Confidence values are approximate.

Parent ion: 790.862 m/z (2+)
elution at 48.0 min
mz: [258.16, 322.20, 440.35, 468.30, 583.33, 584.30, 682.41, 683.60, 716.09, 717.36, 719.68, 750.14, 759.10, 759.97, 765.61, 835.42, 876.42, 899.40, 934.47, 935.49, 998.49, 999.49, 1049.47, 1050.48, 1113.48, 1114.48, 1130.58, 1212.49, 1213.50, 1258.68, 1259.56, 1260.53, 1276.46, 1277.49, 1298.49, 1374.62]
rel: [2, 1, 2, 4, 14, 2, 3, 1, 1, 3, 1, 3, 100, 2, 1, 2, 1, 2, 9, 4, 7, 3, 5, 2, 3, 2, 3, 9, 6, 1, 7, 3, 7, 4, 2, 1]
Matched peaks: 322.20 -> y2; 440.35 -> a1; 468.30 -> b1; 583.33 -> b2; 584.30 -> b2+i; 682.41 -> b3; 683.60 -> b3+i; 998.49 -> y7; 999.49 -> y7+i; 1113.48 -> y8; 1114.48 -> y8+i; 1130.58 -> b6; 1259.56 -> b7; 1260.53 -> b7+i
Best hit: [iTRAQ8plex]-YDVTW[Dioxidation]EEM[Oxidation]R
Match confidence: fairly confident, 85%
Modified residues: an iTRAQ 8-plex tag on the N-terminus, dioxidation on W5 and oxidation on M8
Chemical formula: C61[13C]7H101N16[15N]O24S
Bond coverage: 5 of 8
Observed mass: 1579.709 Da

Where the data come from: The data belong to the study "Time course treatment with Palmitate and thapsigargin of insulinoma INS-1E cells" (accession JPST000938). The sample originates from Rattus rattus. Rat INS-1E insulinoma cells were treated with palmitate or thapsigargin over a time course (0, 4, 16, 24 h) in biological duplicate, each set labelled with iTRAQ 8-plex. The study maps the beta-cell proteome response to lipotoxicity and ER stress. Conditions of this sample: material: INS-1E insulinoma cells; strain: INS-1E. Proteins were proteolysed with trypsin. Setup: LTQ Orbitrap Velos, CID. Low-resolution MS/MS; allow 0.5 m/z on fragment masses.